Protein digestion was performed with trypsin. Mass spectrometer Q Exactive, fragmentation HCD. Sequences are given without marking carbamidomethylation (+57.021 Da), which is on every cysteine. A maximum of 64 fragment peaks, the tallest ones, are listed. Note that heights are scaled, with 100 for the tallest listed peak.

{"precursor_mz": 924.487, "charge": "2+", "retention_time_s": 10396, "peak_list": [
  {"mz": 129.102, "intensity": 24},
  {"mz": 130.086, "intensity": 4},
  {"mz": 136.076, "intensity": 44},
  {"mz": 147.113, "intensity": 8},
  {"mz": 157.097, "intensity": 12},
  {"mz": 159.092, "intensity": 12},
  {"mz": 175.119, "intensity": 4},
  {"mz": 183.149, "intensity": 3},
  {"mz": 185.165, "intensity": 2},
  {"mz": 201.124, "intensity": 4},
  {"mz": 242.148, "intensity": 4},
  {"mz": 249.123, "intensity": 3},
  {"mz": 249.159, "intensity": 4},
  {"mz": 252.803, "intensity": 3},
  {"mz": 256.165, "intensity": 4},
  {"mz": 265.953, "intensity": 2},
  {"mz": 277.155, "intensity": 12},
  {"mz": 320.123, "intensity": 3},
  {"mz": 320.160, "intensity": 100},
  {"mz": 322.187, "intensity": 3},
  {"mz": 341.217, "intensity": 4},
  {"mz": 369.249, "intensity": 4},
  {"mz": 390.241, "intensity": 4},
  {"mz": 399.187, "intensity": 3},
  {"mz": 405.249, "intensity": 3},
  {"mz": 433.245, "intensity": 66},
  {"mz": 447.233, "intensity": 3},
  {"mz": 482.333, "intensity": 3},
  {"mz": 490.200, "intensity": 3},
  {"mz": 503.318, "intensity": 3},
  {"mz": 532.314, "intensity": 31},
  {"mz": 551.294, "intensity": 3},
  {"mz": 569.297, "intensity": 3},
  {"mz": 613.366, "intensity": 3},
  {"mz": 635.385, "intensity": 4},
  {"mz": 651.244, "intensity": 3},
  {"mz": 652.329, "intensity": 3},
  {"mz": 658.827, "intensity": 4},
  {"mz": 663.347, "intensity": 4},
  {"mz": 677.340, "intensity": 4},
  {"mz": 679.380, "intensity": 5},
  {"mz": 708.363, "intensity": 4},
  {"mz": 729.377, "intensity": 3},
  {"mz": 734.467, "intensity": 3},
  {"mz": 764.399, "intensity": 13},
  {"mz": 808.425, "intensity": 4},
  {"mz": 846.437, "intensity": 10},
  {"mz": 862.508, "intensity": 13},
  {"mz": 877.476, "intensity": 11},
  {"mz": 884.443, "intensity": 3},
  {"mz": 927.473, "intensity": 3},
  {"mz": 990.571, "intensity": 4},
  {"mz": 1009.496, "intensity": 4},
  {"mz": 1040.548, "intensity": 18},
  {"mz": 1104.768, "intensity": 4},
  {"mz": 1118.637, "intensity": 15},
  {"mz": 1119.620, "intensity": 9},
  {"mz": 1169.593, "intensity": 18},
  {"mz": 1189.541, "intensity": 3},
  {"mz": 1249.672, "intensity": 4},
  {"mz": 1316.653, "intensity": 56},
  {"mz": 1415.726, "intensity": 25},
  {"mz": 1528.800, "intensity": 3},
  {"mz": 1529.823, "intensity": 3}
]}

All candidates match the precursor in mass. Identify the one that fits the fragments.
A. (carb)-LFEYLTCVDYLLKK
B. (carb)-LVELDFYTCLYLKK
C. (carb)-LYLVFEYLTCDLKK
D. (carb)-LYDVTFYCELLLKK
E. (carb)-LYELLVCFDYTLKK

C ((carb)-LYLVFEYLTCDLKK). b and y ion matches: 3 for A, 4 for B, 19 for C, 5 for D and 5 for E.

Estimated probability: 0.90
Peaks accounted for: 147.11 [y1], 503.32 [y4], 663.35 [y5], 764.40 [y6], 877.48 [y7], 1040.55 [y8], 1169.59 [y9], 1316.65 [y10], 658.83 [y10^2], 1415.73 [y11], 708.36 [y11^2], 1528.80 [y12], 846.44 [y13^2], 157.10 [b1], 320.16 [b2], 433.25 [b3], 532.31 [b4], 679.38 [b5], 808.43 [b6], 130.09 [y1-NH3], 129.10 [a1], 405.25 [a3], 249.16 [int(YL-CO)], 277.16 [int(YL)], 136.08 [imm Y]